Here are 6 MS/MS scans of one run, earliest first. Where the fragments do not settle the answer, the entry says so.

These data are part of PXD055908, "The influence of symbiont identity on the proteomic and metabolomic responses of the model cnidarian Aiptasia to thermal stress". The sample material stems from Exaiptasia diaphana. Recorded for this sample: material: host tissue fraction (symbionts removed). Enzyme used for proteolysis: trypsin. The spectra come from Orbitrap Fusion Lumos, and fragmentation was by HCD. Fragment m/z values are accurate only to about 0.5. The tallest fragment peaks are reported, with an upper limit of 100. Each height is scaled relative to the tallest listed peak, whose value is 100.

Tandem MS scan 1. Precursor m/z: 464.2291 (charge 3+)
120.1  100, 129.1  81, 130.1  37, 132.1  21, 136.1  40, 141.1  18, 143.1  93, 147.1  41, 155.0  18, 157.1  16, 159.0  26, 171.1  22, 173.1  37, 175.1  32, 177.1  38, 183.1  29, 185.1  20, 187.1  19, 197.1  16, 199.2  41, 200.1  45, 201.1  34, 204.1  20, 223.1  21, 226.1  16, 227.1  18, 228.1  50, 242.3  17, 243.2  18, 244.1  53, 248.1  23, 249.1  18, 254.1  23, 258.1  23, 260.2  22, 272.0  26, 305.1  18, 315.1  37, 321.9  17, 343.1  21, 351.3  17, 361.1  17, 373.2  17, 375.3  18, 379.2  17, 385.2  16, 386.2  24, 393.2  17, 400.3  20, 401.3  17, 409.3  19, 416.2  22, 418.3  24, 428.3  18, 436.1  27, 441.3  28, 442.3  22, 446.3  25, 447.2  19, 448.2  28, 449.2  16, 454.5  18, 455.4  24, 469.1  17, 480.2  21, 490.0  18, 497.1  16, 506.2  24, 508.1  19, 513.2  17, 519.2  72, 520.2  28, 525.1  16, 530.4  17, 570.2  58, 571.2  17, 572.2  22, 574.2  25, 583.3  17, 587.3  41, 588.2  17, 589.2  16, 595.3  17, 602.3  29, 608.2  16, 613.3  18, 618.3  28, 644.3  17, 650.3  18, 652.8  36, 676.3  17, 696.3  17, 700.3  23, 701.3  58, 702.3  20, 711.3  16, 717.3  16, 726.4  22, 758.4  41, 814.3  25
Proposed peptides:
* AD(+57.02)AAEEEVASLTK - tentative, 55%
* (+57.02)-ADAAEEEVASLTK - speculative, 35%
The site of the modification is ambiguous.
Annotated peaks for the first candidate:
y1-H2O	129.1
y1	147.1
b2	244.1
y2	248.1
b3	315.1
y3	361.1
b4	386.2
y4	448.2
y5	519.2
y5 isotope	520.2
b11 2+	572.2
y11 2+	574.2
y6	618.3
b6	644.3

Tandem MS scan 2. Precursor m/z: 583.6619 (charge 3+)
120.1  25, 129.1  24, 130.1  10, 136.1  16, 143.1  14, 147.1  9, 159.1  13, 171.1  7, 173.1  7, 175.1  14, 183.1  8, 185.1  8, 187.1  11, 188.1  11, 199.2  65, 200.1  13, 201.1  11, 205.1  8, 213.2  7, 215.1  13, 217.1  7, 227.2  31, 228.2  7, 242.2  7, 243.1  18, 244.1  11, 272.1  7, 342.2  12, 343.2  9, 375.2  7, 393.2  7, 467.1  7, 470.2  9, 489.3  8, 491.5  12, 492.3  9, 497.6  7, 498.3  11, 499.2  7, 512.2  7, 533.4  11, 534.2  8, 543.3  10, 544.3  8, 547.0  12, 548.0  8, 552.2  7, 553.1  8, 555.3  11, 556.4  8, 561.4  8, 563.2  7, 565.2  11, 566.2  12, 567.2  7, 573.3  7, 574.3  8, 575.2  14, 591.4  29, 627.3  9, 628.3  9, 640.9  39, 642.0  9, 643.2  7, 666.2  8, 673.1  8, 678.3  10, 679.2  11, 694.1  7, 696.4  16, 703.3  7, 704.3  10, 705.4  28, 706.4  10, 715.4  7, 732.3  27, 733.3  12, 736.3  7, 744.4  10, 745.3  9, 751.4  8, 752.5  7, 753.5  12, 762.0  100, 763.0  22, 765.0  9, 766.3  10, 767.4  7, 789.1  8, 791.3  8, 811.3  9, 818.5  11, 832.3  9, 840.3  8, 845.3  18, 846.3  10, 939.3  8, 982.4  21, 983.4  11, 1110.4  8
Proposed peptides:
* LILEVAQHLGE(+57.02)NTVR - fair, 70%
Annotated peaks:
y1	175.1
y3 2+	188.1
a2	199.2
b2	227.2
y3	375.2
y4	489.3
y10 2+	591.4
y11 2+	640.9
y12 2+	705.4
y6-NH3	715.4
y6	732.3
y6 isotope	733.3
y13 2+	762.0
y14 2+	818.5
y7	845.3
y7 isotope	846.3
y8	982.4
y8 isotope	983.4
y9	1110.4

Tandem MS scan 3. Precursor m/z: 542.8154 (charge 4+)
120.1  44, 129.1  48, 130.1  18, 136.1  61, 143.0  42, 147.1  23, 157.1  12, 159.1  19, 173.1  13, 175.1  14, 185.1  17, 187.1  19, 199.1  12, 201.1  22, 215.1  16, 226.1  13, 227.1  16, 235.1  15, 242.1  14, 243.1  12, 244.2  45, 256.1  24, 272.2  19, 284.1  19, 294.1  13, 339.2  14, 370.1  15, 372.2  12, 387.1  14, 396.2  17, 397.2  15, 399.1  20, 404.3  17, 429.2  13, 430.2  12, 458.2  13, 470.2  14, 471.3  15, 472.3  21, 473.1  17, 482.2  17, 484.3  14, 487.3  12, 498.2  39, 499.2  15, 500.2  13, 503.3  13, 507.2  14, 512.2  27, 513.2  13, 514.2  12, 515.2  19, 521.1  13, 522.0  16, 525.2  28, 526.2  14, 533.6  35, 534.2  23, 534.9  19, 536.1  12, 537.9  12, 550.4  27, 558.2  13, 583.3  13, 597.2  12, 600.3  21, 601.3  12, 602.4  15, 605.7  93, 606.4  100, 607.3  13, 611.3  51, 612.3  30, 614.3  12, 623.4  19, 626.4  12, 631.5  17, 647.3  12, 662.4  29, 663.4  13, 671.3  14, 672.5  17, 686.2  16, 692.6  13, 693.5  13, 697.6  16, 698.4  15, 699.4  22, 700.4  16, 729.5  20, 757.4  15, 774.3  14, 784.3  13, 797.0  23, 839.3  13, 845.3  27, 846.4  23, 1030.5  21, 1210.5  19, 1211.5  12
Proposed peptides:
* KIGAQIYALPE(+57.02)DLVEVKPK - speculative, 35%
* KIGAQIYALPED(+57.02)LVEVKPK - speculative, 35%
The site of the modification is ambiguous.
Annotated peaks for the first candidate:
y1-H2O	129.1
imm Y	136.1
y1	147.1
y2-H2O	226.1
b2	242.1
y2	244.2
b4	370.1
y3	372.2
y4	471.3
b5	498.2
b5 isotope	499.2
y5	600.3
y10 2+	605.7
b6	611.3
y11 2+	662.4
y6	699.4
b7-NH3	757.4
b7	774.3
b8	845.3
y10	1210.5
y10 isotope	1211.5

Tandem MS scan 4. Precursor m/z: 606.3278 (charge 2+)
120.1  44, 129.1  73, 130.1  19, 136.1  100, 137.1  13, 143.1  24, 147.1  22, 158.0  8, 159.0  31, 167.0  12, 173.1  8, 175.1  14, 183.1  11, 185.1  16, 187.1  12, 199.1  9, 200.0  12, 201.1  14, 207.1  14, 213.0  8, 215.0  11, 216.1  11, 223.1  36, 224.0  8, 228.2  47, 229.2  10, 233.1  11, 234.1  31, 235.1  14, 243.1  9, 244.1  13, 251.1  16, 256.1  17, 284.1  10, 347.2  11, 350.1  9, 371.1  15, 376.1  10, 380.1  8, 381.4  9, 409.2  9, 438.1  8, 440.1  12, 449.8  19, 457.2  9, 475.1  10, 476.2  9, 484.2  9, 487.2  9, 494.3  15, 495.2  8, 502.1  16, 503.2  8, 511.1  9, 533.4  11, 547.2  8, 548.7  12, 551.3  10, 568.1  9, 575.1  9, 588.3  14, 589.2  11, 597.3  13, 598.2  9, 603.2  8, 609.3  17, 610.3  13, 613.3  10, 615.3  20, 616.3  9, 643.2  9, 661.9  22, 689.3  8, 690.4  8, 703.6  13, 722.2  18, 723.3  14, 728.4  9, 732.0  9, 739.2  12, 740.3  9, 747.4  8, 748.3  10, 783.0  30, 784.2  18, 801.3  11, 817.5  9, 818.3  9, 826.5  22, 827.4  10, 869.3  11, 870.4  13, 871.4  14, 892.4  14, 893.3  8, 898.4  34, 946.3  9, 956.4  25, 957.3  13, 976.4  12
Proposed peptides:
* (+57.02)-VVDLLLHM(+15.99)AQ - fair, 70%
Annotated peaks:
a1	129.1
y1	147.1
y2-H2O	200.0
y2-NH3	201.1
a2	228.2
b2	256.1
b3	371.1
b4 or y4-H2O	484.2
y4	502.1
y5	615.3
y5 isotope	616.3
y6	728.4
y8	956.4
y8 isotope	957.3
b8-H2O	976.4

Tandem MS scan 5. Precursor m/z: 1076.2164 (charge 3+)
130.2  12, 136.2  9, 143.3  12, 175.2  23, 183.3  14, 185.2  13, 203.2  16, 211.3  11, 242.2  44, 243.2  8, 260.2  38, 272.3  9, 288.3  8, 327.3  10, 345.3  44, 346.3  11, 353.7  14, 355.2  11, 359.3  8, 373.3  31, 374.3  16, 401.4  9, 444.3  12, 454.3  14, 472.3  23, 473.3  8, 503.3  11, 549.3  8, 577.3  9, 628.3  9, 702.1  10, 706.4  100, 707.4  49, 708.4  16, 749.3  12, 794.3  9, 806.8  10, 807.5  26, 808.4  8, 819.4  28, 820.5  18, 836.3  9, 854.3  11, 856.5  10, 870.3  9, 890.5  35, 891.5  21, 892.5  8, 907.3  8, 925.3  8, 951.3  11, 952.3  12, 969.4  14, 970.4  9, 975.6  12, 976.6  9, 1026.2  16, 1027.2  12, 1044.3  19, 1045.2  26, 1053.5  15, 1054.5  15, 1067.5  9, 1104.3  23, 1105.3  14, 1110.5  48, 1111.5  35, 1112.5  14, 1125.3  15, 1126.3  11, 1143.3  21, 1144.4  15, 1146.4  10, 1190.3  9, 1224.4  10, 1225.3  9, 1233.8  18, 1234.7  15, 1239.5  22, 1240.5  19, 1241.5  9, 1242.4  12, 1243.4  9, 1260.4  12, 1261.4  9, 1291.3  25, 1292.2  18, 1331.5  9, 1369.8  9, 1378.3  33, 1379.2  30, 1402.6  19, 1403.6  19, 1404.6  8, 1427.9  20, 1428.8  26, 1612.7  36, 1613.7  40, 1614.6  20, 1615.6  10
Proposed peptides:
* TTGIVMDSGD(+57.02)GVSHTVPIYEGYALPHAILR - speculative, 25%
* TTGIVMD(+57.02)SGDGVSHTVPIYEGYALPHAILR - speculative, 20%
* TTGIVMDSGDGVSH(+57.02)TVPIYEGYALPHAILR - speculative, 15%
The site of the modification is ambiguous.
Annotated peaks for the first candidate:
y1 or a2	175.2
b2	203.2
b3	260.2
y2	288.3
y6 2+	353.7
b4-H2O	355.2
b4	373.3
y3	401.4
y4-H2O or b5-H2O	454.3
y4 or b5	472.3
y12 2+	702.1
y6	706.4
y6 isotope	707.4
y7	819.4
y7 isotope	820.5
b17 2+ or y15 2+	856.5
y8	890.5
y8 isotope	891.5
y16 2+	907.3
y26 3+	952.3
y17 2+	975.6
y9	1053.5
y10	1110.5
y10 isotope	1111.5
y11	1239.5
y11 isotope	1240.5
y25 2+ or b26 2+	1378.3
y12	1402.6
y12 isotope	1403.6
y26 2+	1427.9
y14	1612.7
y14 isotope	1613.7

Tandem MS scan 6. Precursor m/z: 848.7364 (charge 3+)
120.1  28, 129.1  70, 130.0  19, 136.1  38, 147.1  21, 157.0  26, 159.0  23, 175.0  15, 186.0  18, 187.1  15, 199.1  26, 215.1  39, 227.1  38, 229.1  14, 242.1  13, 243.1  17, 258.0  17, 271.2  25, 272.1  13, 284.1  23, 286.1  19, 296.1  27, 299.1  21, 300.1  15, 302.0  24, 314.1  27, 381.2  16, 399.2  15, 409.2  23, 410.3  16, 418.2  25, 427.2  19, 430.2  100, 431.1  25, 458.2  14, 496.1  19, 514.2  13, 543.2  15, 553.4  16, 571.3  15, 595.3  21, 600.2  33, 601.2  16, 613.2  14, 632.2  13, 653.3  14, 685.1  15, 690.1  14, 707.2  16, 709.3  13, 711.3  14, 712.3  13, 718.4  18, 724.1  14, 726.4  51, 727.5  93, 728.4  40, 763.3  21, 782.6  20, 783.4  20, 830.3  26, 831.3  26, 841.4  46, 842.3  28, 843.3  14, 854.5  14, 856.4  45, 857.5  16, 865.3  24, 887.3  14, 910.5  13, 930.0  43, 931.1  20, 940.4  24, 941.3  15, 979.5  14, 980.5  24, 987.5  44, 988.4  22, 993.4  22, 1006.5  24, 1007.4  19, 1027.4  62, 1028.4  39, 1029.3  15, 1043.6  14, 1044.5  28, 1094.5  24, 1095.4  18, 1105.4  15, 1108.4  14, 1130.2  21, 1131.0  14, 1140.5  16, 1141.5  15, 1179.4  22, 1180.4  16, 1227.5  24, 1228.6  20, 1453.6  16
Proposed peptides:
* GVED(+57.02)LDFFIGDEAVDRPNYSTK - fair, 80%
* GVE(+57.02)DLDFFIGDEAVDRPNYSTK - speculative, 5%
The site of the modification is ambiguous.
Annotated peaks for the first candidate:
imm F	120.1
a2 or y1-H2O	129.1
imm Y	136.1
y1	147.1
b2	157.0
b3	286.1
b4	458.2
b5	571.3
y6	709.3
y13 2+	726.4
y15 2+	856.4
y7	865.3
y16 2+	930.0
y8 or b8	980.5
y17 2+	987.5
b19 2+	1105.4
y19 2+	1130.2